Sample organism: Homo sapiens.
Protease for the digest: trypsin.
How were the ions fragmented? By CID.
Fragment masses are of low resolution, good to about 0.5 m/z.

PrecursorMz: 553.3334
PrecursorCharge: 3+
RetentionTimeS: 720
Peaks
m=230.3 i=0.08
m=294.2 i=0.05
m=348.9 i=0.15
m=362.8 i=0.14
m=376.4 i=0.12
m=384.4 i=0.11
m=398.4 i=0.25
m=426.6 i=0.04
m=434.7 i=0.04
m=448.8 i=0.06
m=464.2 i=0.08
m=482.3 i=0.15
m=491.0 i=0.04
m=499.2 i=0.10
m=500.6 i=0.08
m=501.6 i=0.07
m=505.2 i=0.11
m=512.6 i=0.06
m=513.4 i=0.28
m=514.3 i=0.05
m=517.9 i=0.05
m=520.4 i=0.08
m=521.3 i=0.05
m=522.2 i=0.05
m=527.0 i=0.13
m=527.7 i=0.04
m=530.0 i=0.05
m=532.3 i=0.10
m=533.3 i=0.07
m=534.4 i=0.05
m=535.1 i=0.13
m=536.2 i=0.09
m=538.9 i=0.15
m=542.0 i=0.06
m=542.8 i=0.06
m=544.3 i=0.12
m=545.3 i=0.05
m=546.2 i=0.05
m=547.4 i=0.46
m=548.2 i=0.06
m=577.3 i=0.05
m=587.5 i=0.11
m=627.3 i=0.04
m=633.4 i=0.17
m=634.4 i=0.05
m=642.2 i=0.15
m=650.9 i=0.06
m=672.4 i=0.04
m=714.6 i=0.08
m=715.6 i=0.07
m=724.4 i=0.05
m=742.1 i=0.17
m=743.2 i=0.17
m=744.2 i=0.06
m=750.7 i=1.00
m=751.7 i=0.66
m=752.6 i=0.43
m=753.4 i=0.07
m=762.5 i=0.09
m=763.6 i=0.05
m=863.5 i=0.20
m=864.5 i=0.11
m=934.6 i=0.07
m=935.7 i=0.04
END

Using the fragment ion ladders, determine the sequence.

The uncharged mass of the precursor at m/z 553.3334 (3+) is 1656.978 Da.

The y-ion series, read from the C-terminus, with a start of 19.018 (water plus a proton):
y1 376.4: +357.4 = K(+229.16)
y2 505.2: +128.8 = E
y3 633.4: +128.2 = Q
y4 762.5: +129.1 = E
y5 863.5: +101.0 = T
y6 934.6: +71.1 = A
Gap between the last y ion and the whole peptide (MH+): 723.4 = perhaps H + K(+229.16), after taking off the terminal +229.16 (order unknown)

b ions read from the N-terminal end; the starting point is a proton (1.007):
b1 587.5: +586.5 = K(+229.16) with the terminal +229.16
b2 724.4: +136.9 = H

The peptide in the match is (tmt)-K(tmt)HATEQEK(tmt), at 1656.977 Da by calculation.

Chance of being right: 0.99
Identified fragments:
362.8: b2++
376.4: y1
398.4: b3++
448.8: b4++
505.2: y2
513.4: b5++
547.4: precursor-H2O+++
577.3: b6++
587.5: b1
633.4: y3
634.4: y3 iso1
642.2: b7++
724.4: b2
762.5: y4
763.6: y4 iso1
863.5: y5
864.5: y5 iso1
934.6: y6
935.7: y6 iso1